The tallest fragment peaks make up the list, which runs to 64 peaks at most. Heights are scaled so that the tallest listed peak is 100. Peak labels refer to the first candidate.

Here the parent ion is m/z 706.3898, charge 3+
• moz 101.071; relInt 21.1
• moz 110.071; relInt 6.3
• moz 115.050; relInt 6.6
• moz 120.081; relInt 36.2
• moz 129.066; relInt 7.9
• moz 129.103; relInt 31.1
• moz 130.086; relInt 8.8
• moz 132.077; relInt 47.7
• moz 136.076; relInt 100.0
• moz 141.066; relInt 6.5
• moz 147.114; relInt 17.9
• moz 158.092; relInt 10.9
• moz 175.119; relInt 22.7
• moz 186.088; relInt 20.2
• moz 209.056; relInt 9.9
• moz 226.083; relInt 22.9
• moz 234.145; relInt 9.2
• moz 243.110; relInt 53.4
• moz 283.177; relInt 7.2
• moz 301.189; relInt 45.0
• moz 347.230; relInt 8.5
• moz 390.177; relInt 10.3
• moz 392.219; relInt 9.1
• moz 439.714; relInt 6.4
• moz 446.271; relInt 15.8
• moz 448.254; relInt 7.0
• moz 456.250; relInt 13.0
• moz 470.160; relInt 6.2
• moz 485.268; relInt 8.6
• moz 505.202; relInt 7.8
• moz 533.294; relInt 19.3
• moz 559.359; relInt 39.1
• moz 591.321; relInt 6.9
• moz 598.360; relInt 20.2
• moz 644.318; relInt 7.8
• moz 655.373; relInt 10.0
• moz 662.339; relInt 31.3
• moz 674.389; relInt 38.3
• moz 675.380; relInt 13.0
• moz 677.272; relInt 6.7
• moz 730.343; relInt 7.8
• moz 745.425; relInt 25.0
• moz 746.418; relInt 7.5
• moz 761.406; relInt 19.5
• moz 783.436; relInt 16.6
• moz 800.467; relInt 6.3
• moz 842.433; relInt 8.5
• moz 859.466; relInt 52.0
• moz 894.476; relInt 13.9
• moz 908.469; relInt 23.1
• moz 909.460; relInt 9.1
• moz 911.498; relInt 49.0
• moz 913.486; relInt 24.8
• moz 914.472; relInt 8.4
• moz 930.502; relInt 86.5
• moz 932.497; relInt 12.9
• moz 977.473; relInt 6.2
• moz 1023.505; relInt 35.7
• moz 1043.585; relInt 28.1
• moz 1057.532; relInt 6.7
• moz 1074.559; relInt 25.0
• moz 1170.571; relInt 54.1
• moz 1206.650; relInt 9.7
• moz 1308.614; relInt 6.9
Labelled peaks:
175.119  y1
446.271  y4
559.359  y5
674.389  y6
745.425  y7
859.466  y8
930.502  y9
1043.585  y10
1206.650  y11
485.268  b4
598.360  b5
655.373  b6
783.436  b7
392.219  b7(2+)
911.498  b8
456.250  b8(2+)
1074.559  b9
158.092  y1-NH3
842.433  y8-NH3
913.486  y9-NH3
894.476  b8-NH3
1057.532  b9-NH3
186.088  internal-GQ
101.071  Imm-Q
136.076  Imm-Y
Interpretation: KLNELGQQYIANADLSALR
P(correct): 99%
Close rivals: none found
Mods: none
Molecular formula: C92H153N27O30
Calculated monoisotopic mass: 2116.1277 Da
Cleavages seen: 13 of 18
Source protein: RNA-binding protein RMD9, mitochondrial (RMD9, P53140)
Location: 510-528
Taxon: Saccharomyces cerevisiae
Precursor neutral mass: 2116.148 Da
Residues whose order the peaks leave open: K1-E4, S16-L18
Likely co-fragmented peptide: NQFDFVEGEISK, charge 2, m/z 706.84; its peaks: y1 147.114, y2 234.145, b2 243.110, y3 347.230, b3 390.177, b4 505.202, y5 533.294, y6 662.339, y7 761.406, y8 908.469, y9 1023.505, y10 1170.571

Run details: The origin of the sample is Saccharomyces cerevisiae. Percoll-gradient purified mitochondria from YPGlyA-grown cells, guanidine lysis, acetone precipitation, tryptic digestion; Evosep One with Orbitrap Exploris 480, DDA positive mode; searches include phosphoadenosine (HKSTY) and phosphorylation variable modifications. Sample details: material: mitochondria; genotype: wild type; method: Orbitrap Exploris 480, DDA positive mode. Protease: trypsin. Fragmentation: HCD.